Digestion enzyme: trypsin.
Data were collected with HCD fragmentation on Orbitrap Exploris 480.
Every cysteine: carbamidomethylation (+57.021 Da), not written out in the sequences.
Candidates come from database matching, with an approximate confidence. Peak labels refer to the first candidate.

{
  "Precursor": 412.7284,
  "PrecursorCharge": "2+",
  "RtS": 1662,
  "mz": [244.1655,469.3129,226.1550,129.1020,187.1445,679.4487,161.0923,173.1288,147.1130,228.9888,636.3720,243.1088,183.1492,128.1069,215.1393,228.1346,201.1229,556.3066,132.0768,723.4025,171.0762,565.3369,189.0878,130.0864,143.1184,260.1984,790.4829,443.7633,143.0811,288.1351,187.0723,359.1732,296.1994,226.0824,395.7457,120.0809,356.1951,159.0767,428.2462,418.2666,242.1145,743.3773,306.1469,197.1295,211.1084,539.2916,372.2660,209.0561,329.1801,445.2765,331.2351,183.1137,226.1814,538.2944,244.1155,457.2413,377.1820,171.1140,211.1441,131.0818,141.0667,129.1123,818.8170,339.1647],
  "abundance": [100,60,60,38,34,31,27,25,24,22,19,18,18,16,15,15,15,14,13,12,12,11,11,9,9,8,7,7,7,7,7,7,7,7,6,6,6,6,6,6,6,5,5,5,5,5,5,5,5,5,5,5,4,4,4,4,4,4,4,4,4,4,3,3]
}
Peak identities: 120.08 [imm(F)], 129.10 [y1-H2O], 130.09 [y1-NH3], 147.11 [y1], 161.09 [a2], 171.08 [b2-H2O], 189.09 [b2], 201.12 [y4-NH3 2+], 242.11 [b3-H2O], 260.20 [y2], 288.14 [int SAF-H2O], 306.15 [int SAF], 331.24 [y3], 377.18 [int AFSA], 418.27 [y4], 565.34 [y5], 636.37 [y6], 723.40 [y7]
Potential peptides:
* TSAFSAIK	99%
Modifications: none
Formula: C37H61N9O12
Calculated monoisotopic mass: 823.4440 Da
Error: -2.1 ppm
Intensity explained: 27%
Bonds covered: 7 of 7
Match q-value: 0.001
Observed mass: 823.442 Da